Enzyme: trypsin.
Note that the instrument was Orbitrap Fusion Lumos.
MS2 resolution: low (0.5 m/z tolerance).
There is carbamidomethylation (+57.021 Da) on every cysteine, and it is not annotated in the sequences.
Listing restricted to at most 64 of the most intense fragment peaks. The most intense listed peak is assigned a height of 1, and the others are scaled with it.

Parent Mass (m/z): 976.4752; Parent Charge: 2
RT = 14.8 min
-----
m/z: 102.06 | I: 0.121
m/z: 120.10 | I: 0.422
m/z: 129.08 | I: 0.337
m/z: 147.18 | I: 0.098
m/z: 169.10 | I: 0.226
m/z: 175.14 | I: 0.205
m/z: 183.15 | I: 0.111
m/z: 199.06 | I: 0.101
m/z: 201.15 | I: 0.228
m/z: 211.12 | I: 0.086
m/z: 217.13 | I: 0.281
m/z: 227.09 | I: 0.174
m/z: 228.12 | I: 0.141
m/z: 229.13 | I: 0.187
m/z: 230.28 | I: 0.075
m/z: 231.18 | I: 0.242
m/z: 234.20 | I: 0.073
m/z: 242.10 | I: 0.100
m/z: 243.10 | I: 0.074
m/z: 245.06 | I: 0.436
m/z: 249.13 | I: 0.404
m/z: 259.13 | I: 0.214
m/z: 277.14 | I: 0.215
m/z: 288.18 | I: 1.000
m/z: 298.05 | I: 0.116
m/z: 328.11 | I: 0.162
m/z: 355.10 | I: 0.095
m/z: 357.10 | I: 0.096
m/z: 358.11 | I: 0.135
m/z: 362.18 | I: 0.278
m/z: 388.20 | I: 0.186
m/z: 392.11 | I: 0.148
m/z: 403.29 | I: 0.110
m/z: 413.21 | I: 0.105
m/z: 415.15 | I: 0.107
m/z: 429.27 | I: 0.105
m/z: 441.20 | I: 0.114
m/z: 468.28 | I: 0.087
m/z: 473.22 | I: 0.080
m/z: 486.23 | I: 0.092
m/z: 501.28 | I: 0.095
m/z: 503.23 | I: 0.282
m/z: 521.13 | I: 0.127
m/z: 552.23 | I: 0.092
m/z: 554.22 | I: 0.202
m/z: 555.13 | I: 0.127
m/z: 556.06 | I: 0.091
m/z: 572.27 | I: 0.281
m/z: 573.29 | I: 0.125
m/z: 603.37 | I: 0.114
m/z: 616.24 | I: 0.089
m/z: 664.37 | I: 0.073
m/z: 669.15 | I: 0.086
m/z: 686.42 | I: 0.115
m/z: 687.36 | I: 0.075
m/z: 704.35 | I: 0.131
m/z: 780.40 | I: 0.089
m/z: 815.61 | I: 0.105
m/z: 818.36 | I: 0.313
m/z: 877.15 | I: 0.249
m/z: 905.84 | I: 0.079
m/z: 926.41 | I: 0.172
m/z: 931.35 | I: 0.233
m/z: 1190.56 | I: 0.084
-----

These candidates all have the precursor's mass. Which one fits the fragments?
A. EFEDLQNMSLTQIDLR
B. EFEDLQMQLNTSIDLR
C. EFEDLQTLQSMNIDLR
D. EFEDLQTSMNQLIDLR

Option B, EFEDLQMQLNTSIDLR.

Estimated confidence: confident
Fragment ions: {"a1": 102.06, "imm. F": 120.10, "y1": 175.14, "a2": 249.13, "b2-H2O": 259.13, "b2": 277.14, "y2": 288.18, "b3-H2O": 388.20, "y3": 403.29, "b4-H2O": 503.23, "b4": 521.13, "y5": 603.37, "b5-H2O": 616.24, "y6": 704.35, "y7": 818.36, "y10": 1190.56}